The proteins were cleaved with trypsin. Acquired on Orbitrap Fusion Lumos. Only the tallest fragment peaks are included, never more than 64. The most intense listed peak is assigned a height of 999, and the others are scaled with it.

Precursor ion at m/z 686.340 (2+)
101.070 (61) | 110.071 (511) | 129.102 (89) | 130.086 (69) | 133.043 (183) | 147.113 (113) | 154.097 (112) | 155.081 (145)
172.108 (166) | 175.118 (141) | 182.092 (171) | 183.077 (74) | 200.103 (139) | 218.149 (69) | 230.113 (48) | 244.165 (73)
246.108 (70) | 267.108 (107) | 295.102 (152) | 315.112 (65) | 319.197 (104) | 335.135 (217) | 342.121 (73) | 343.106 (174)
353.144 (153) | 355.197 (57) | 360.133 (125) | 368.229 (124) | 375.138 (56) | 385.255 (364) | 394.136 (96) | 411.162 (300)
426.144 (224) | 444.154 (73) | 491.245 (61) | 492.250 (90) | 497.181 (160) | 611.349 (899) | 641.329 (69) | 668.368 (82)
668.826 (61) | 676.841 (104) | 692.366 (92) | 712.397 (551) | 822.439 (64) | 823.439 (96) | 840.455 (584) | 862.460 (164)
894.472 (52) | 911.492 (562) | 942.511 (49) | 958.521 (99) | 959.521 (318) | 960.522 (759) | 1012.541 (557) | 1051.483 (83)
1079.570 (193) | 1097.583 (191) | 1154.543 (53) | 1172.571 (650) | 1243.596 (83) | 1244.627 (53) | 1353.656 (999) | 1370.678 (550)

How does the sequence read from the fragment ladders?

Precursor neutral mass is 1370.665 Da (m/z 686.340, charge state 2+).

y series (read from the C-terminus; start 19.018, water plus a proton):
y1 175.118: +156.100 = R
y3 385.255: +210.137 = perhaps L/I + P (order unknown)
y5 611.349: +226.094 = perhaps E + P (order unknown)
y6 712.397: +101.048 = T
y7 840.455: +128.058 = Q
y8 911.492: +71.037 = A
y9 1012.541: +101.049 = T
y10 1172.571: +160.030 = C(+57.02)
y11 1243.596: +71.025 = A
Mass difference, last y ion to MH+: 128.08 = Q

The b-ion series, read from the N-terminus, with a start of 1.007 (one proton):
b2 200.103: +199.096 = perhaps A + Q (order unknown)
b3 360.133: +160.030 = C(+57.02)

Partial sequence: QAC[+57.0215]TAQT[226.094][210.137]R.

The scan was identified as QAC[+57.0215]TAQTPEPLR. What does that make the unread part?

Gap 226.094 -> PE (226.095)
Gap 210.137 -> PL (210.137)
Calculated mass 1370.661 Da; observed 1370.665 Da.

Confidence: 99%
Ions assigned: 101.070 is a1, 133.043 is immonium C(cam), 172.108 is a2, 175.118 is y1, 182.092 is b2-H2O, 183.077 is b2-NH3, 200.103 is b2, 230.113 is internal QT, 342.121 is b3-H2O, 343.106 is b3-NH3, 360.133 is b3, 368.229 is y3-NH3, 385.255 is y3, 444.154 is b4-NH3, 611.349 is y5, 712.397 is y6, 822.439 is y7-H2O, 840.455 is y7, 894.472 is y8-NH3, 911.492 is y8, 1012.541 is y9, 1172.571 is y10, 1243.596 is y11